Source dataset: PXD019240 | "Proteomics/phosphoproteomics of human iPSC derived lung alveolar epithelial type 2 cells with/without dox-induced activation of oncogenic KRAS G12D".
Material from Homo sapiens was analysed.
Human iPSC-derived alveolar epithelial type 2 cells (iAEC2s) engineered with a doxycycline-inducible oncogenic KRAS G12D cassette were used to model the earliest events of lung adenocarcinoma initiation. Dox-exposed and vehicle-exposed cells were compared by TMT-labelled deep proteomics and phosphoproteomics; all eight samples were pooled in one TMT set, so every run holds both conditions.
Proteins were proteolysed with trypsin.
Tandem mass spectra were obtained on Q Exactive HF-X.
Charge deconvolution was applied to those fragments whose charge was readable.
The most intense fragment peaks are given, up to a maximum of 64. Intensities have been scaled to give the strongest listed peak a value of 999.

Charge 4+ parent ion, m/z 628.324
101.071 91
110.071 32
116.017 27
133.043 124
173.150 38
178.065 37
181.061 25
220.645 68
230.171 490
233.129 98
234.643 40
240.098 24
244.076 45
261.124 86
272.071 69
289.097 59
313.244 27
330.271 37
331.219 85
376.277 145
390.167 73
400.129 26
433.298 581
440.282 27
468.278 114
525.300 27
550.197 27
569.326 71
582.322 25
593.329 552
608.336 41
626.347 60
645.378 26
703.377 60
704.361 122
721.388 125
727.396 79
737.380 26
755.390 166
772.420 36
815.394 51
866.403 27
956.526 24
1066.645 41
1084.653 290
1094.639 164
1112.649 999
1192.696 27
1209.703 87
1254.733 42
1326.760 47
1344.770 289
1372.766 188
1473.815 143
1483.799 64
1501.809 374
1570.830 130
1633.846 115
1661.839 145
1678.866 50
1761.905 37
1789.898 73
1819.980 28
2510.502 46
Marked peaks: 376.277 -> y1; 433.298 -> y2; 593.329 -> y3; 721.388 -> y4; 331.219 -> b1; 468.278 -> b2; 234.643 -> b2^2+; 569.326 -> b3; 626.347 -> b4; 755.390 -> b5; 1112.649 -> b6; 1209.703 -> b7; 1372.766 -> b8; 1501.809 -> b9; 1661.839 -> b10; 1789.898 -> b11; 703.377 -> y4-H2O; 704.361 -> y4-NH3; 608.336 -> b4-H2O; 737.380 -> b5-H2O; 1094.639 -> b6-H2O; 1483.799 -> b9-H2O; 440.282 -> a2; 727.396 -> a5; 1084.653 -> a6; 1344.770 -> a8; 1473.815 -> a9; 1633.846 -> a10; 1761.905 -> a11; 233.129 -> internal PY-CO; 261.124 -> internal PY; 289.097 -> internal C[Carbamidomethyl]Q; 390.167 -> internal PYE; 550.197 -> internal PYEC[Carbamidomethyl]; 645.378 -> internal TGEK[TMT6plex]; 101.071 -> immonium Q; 110.071 -> immonium H; 133.043 -> immonium C(cam); 230.171 -> intact tag
Sequence: [TMT6plex]-THTGEK[TMT6plex]PYEC[Carbamidomethyl]QQC[Carbamidomethyl]GK[TMT6plex] (99%)
Bonds covered: 14 of 14; Measured neutral mass: 2509.267 Da